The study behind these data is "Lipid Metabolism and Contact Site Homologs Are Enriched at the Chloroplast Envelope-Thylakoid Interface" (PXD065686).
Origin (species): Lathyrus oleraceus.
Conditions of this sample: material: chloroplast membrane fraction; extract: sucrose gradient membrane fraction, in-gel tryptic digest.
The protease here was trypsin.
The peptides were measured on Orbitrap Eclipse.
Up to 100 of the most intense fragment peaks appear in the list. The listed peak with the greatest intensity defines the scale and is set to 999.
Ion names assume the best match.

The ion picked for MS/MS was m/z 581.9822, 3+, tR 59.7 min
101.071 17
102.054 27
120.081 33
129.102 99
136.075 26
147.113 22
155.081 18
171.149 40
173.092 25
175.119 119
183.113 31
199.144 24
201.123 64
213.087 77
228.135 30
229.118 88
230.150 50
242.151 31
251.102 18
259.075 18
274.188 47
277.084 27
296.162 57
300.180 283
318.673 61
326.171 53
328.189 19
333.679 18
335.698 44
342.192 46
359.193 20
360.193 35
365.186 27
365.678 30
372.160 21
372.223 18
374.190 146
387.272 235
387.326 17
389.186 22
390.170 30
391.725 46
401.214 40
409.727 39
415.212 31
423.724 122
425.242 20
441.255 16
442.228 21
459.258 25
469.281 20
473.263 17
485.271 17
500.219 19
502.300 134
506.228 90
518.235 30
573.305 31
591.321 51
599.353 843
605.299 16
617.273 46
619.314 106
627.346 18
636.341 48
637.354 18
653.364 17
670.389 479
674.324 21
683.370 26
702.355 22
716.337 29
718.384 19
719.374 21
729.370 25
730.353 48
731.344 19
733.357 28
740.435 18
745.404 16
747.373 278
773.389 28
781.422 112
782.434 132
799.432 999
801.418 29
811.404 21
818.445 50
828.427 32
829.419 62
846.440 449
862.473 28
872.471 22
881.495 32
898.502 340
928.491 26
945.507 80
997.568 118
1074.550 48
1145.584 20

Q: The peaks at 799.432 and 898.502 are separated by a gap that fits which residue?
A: The match is valine (V): gap 99.070, residue mass 99.068.

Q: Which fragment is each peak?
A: y1 +R (175.119); y2 +V (274.188); y3 +I (387.272); y4 +D (502.300); y5 +P (599.353); y5^2 (300.180); y6 +A (670.389); y6^2 (335.698); y7 +E (799.432); y8 +V (898.502); y9 +V (997.568); b2 +TK (230.150); b3 +E (359.193); b4 +M[+15.9949] (506.228); b5 +I (619.314); b6 +Q (747.373); b6^2 (374.190); b7 +V (846.440); b7^2 (423.724); b8 +V (945.507); b8^2 (473.263); b9 +E (1074.550); b10 +A (1145.584); y4-NH3 (485.271); y6-NH3 (653.364); y7-H2O (781.422); b4-CH4SO (442.228); b6-CH4SO (683.370); b6-H2O^2 (365.186); b6-NH3^2 (365.678); b7-H2O (828.427); b7-NH3 (829.419); b7-NH3^2 (415.212); b8-NH3 (928.491); a5 (591.321); a6 (719.374); a7 (818.445); prec^2 (872.471); internal VV-CO (171.149); internal VV (199.144); internal VE-CO (201.123); internal PD (213.087); internal QV (228.135); internal VE (229.118); internal IQ (242.151); internal EM[+15.9949]-H2O (259.075); internal EM[+15.9949] (277.084); internal PDI (326.171); internal VVE (328.189); internal EM[+15.9949]I-H2O (372.160); internal M[+15.9949]IQ (389.186); internal EM[+15.9949]I (390.170); internal PDIV (425.242); imm. Q (101.071); imm. E (102.054)

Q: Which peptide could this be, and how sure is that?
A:
- TKEM[+15.9949]IQVVEAPDIVR - confident

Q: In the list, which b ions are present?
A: b2, b3, b4, b5, b6, b7, b8, b9 and b10.